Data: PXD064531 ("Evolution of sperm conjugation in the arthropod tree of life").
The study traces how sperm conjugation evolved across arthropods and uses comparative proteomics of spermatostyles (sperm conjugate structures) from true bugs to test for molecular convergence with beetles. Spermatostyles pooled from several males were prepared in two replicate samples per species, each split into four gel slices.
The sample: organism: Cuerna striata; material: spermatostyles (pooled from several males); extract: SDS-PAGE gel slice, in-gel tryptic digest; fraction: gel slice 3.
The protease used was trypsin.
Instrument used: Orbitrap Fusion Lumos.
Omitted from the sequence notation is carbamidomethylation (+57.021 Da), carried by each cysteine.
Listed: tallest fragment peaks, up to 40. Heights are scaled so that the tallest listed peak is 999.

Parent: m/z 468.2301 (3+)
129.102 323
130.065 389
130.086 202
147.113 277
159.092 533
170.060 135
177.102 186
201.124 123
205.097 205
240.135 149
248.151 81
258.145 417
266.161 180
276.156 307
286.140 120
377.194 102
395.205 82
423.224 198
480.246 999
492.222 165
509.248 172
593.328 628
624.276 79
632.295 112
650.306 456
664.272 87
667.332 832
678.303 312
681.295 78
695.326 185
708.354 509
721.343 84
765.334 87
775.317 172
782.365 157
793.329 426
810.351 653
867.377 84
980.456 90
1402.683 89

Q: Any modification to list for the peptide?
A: None to report.

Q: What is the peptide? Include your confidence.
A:
1. HKENWDIGFEK	very high

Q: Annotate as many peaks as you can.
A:
| m/z | ion |
|---|---|
| 129.102 | y1-18 |
| 130.086 | y1-17 |
| 147.113 | y1 |
| 159.092 | Imm-W |
| 177.102 | internal GF-28 |
| 205.097 | internal GF |
| 248.151 | b2-18 |
| 258.145 | y2-18 |
| 266.161 | b2 |
| 276.156 | y2 |
| 286.140 | internal DIG |
| 377.194 | b3-18 |
| 395.205 | b3 |
| 423.224 | y3 |
| 480.246 | y4 |
| 492.222 | b4-17 |
| 509.248 | b4 |
| 593.328 | y5 |
| 667.332 | a5 |
| 678.303 | b5-17 |
| 695.326 | b5 |
| 708.354 | y6 |
| 793.329 | b6-17 |
| 810.351 | b6 |
| 980.456 | b8 |
| 1402.683 | precursor |